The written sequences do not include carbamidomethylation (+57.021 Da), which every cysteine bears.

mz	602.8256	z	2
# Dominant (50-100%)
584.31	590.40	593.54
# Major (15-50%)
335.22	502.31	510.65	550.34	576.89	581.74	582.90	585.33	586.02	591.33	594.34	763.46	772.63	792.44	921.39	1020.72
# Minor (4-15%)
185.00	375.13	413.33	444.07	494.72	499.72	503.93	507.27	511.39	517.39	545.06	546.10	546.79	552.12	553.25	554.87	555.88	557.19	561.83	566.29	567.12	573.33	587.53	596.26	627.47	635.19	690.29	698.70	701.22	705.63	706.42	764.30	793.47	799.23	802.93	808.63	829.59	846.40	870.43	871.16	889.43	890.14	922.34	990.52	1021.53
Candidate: LAVESQLESTK
Conf.: 99%
Competing matches: none
Molecular formula: C51H89N13O20 | Calculated mass: 1203.6347 Da | Error: +1.6 ppm | Backbone bonds with an ion: 4 of 10 | Source protein: alpha-amylase (KP509_06G047800, A0A8T2USF4) | Organism: Ceratopteris richardii | Order not shown by the fragments: L1-A2, S5-E8, S9-K11
Identified fragments:
| m/z | ion |
|---|---|
| 185.00 | b2 |
| 335.22 | y3 |
| 413.33 | b4 |
| 593.54 | parent-H2O^2+ |
| 792.44 | y7 |
| 793.47 | y7 isotope |
| 870.43 | b8 |
| 921.39 | y8 |
| 922.34 | y8 isotope |

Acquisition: Biological source: Ceratopteris richardii. Recorded for this sample: run type: fraction series; material: frond extract; extract: native extract, size exclusion chromatography. Proteolysis: trypsin. Source instrument: Orbitrap Fusion. MS2 resolution: low (0.5 m/z tolerance).